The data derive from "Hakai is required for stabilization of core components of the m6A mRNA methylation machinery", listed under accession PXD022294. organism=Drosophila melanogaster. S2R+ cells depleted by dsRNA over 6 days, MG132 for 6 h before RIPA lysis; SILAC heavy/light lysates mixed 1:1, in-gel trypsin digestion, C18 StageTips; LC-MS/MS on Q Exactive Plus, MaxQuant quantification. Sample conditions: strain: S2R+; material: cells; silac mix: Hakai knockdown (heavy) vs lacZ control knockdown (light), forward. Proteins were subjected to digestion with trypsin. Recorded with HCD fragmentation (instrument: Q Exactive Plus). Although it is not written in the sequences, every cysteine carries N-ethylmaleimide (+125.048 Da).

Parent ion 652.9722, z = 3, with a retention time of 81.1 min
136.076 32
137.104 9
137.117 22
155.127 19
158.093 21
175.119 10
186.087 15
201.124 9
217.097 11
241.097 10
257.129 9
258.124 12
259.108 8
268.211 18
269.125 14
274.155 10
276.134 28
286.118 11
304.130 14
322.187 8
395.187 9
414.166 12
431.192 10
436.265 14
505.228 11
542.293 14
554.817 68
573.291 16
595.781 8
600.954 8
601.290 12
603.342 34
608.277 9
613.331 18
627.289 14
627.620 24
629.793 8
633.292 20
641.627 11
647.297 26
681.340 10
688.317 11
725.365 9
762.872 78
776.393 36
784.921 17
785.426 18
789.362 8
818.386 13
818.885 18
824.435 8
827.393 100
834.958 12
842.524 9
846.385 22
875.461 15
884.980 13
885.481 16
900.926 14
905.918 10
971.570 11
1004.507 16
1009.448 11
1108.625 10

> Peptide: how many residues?
It contains 15 residues.

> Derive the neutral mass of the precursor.
It is 1955.895 Da, since (m/z − 1.00728) × 3 gives that value.

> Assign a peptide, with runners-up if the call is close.
(ac)-NFEYRPVYGTDNHFR
How sure: good, 85%

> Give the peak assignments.
mz,ion
175.119,y(1)
322.187,y(2)
573.291,y(4)
688.317,y(5)
789.362,y(6)
395.187,y(6) 2+
846.385,y(7)
1009.448,y(8)
505.228,y(8) 2+
681.340,y(11) 2+
762.872,y(12) 2+
827.393,y(13) 2+
900.926,y(14) 2+
600.954,y(14) 3+
304.130,b(2)
158.093,y(1)-NH3
818.386,y(13)-H2O 2+
818.885,y(13)-NH3 2+
286.118,b(2)-H2O
276.134,a(2)
647.297,parent-NH3 3+
633.292,int PVYGTD
136.076,Imm-Y
601.290,y(14) 3+ isotope